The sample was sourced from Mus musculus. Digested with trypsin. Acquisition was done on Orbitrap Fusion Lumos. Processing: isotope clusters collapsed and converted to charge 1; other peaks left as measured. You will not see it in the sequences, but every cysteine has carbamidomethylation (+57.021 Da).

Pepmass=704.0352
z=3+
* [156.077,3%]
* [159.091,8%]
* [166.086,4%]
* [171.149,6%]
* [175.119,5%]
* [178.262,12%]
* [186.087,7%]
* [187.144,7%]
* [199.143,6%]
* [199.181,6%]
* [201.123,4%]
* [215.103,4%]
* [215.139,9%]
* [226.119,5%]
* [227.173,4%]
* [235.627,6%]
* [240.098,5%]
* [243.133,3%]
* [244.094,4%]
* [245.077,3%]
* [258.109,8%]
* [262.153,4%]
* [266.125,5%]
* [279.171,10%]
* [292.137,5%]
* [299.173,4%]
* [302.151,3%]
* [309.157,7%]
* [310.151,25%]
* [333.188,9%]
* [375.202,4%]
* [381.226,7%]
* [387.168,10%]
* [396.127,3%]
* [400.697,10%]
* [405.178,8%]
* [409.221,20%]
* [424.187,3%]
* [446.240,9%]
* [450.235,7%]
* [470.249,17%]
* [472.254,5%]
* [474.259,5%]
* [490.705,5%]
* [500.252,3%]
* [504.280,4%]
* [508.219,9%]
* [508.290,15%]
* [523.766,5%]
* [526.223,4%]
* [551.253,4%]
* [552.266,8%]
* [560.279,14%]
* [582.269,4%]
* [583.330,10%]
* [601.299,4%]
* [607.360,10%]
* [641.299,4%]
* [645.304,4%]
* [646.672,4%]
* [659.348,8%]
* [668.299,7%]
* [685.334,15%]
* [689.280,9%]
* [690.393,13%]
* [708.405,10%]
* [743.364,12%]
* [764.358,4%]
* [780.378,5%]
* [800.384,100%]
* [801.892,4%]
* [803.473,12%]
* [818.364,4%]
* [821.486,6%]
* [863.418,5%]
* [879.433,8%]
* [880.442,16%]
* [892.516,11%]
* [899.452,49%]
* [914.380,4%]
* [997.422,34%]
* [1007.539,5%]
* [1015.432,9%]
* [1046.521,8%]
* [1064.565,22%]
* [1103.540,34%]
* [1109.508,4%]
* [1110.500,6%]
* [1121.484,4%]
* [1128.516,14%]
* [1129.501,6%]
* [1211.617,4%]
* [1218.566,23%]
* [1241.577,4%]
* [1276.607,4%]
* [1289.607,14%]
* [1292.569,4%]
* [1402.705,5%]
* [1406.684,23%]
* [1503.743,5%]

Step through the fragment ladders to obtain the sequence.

Precursor record: m/z 704.0352 | charge 3+ | neutral mass 2109.084 Da.

y fragments, read from the C-terminus, starting with one water and one proton (19.018):
y1 175.119: +156.101 = R
y2 262.153: +87.034 = S
y3 333.188: +71.035 = A
y4 470.249: +137.061 = H
y5 583.330: +113.081 = L/I
y6 743.364: +160.034 = C(+57.02)
y7 800.384: +57.020 = G
y8 899.452: +99.068 = V
y9 1046.521: +147.069 = F
y10 1103.540: +57.019 = G
y11 1218.566: +115.026 = D
y12 1289.607: +71.041 = A
y13 1402.705: +113.098 = L/I
y14 1503.743: +101.038 = T
MH+ minus the last y ion: 606.35 = an unread stretch

b ladder (N-terminus first), start = proton (1.007):
b? 310.151: +309.144 = an unread stretch
b? 409.221: +99.070 = V
b? 508.290: +99.069 = V
b? 607.360: +99.070 = V
b? 708.405: +101.045 = T
b? 821.486: +113.081 = L/I
b? 892.516: +71.030 = A
b? 1007.539: +115.023 = D
b? 1064.565: +57.026 = G

Sequence with mass gaps: [309.144 Da]VVVTLADGFVGCLHASR. Read L as L or I.

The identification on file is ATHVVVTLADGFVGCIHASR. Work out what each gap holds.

309.144 = ATH (calculated 309.144)
Its calculated mass is 2109.079 Da, and the precursor gives 2109.084.

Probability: 99%
Ion assignments: y7 = 800.38, y8 = 899.45, y10 = 1103.54, b3 = 310.15, y11 = 1218.57, b11 = 1064.57, b4 = 409.22, y4 = 470.25, b17-H2O 2+ = 880.44, b5 = 508.29, y12 = 1289.61, b7-H2O = 690.39, b8-H2O = 803.47, y6 = 743.36, b9 = 892.52, y5 = 583.33, b6 = 607.36, b7 = 708.41, y7 2+ = 400.70, y3 = 333.19, int. TL = 215.14, y10 2+ = 552.27, y9 = 1046.52, int. TL-CO = 187.14, a4 = 381.23, y8 2+ = 450.24, b8 = 821.49, y4 2+ = 235.63, int. VV = 199.14, int. VV-CO = 171.15, y13 = 1402.71, b3-H2O = 292.14, y9 2+ = 523.77, y14 = 1503.74, y1 = 175.12, b10 = 1007.54, b10 2+ = 504.28, y12 2+ = 645.30, int. ADG = 244.09, y2 = 262.15, y15 2+ = 801.89, y18 3+ = 646.67, int. VT = 201.12